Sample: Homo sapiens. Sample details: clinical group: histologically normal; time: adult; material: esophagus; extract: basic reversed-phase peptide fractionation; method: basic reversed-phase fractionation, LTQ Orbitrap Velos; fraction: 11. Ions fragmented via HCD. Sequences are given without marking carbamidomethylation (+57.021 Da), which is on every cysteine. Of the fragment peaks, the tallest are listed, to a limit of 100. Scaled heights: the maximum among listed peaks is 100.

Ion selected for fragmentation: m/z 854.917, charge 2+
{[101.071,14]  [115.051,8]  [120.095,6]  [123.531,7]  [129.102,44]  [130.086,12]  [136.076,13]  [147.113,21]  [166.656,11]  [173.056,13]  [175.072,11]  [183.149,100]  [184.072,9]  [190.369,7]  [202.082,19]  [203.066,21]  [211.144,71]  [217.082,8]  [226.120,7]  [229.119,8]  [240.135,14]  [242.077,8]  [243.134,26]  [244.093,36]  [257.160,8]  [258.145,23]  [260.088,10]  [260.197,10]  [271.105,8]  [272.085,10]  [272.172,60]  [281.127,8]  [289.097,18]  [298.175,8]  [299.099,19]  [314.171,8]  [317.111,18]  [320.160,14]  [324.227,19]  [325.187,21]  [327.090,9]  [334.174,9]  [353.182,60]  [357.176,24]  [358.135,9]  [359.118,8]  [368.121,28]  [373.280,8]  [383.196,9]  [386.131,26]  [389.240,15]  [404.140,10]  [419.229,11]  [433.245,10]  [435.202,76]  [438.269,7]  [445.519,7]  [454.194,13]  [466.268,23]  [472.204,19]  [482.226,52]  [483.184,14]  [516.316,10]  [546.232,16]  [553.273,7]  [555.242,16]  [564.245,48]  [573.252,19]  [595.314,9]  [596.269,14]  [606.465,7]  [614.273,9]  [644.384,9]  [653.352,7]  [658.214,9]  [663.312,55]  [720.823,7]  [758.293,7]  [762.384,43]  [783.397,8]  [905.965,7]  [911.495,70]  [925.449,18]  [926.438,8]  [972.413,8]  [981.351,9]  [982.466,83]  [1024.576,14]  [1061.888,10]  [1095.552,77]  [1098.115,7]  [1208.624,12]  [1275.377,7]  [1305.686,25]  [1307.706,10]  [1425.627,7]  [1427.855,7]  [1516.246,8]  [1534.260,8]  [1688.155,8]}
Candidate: SDGGSPILGYVVECQK
Assignment confidence: 99%
Chemical formula: C73H117N19O26S | Backbone bonds with an ion: 13 of 15 | Source protein: Titin (TTN, Q8WZ42) | Position in protein: 18756-18771 | Protein's organism: Homo sapiens | Neutral mass: 1707.819 Da | Order taken from the database: S1-D2, C14-Q15
Assigned peaks: 982.466 y8 | 1095.552 y9 | 435.202 y3 | 663.312 y5 | 564.245 y4 | 129.102 y1-H2O | 762.384 y6 | 386.131 b5-H2O | 1305.686 y11 | 258.145 y2-NH3 | 147.113 y1 | 203.066 b2 | 299.099 b4-H2O | 202.082 internal-GGS | 324.227 internal-PIL | 317.111 b4 | 925.449 y7 | 546.232 y4-H2O | 483.184 b6-H2O | 596.269 b7-H2O | 320.160 internal-GYV | 101.071 imm(Q) | 136.076 imm(Y) | 1208.624 y10 | 130.086 y1-NH3 | 419.229 internal-GYVV | 175.072 a2 | 404.140 b5 | 260.088 b3 | 433.245 internal-LGYV | 614.273 b7 | 334.174 internal-LGY | 184.072 internal-GGS-H2O | 298.175 internal-SPI | 242.077 b3-H2O | 257.160 y2-H2O | 653.352 y11++